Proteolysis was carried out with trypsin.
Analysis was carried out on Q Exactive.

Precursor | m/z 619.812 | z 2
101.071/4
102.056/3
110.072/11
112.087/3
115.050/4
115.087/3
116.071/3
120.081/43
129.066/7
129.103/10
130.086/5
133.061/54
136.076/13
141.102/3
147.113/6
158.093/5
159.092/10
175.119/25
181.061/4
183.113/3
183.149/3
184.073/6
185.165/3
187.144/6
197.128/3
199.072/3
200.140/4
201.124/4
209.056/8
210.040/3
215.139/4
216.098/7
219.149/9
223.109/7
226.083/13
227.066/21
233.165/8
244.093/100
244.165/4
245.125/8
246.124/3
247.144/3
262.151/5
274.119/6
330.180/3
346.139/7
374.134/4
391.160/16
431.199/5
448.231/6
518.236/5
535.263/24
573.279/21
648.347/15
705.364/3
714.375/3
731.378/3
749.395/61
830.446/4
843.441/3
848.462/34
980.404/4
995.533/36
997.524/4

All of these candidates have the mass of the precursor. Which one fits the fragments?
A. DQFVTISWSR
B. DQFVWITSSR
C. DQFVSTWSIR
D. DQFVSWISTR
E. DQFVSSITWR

The answer is A. Matched b and y ion counts: 10 for A, 7 for B, 6 for C, 6 for D and 6 for E.

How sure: very high
Fragment ions: {"immonium Q": 101.071, "immonium R-NH3": 112.087, "immonium F": 120.081, "y1-NH3+": 158.093, "immonium W": 159.092, "y1+": 175.119, "int VT-H2O": 183.113, "int TI-CO": 187.144, "int TI-H2O": 197.128, "int VT": 201.124, "int TI": 215.139, "a2+": 216.098, "int FV-CO": 219.149, "b2-H2O+": 226.083, "b2-NH3+": 227.066, "b2+": 244.093, "y2-NH3+": 245.125, "int SW-CO": 246.124, "int FV": 247.144, "y2+": 262.151, "int SW": 274.119, "b3-NH3+": 374.134, "b3+": 391.160, "y3+": 448.231, "y4-NH3+": 518.236, "y4+": 535.263, "y5+": 648.347, "y6-H2O+": 731.378, "y6+": 749.395, "y7-H2O+": 830.446, "y7+": 848.462, "y8+": 995.533}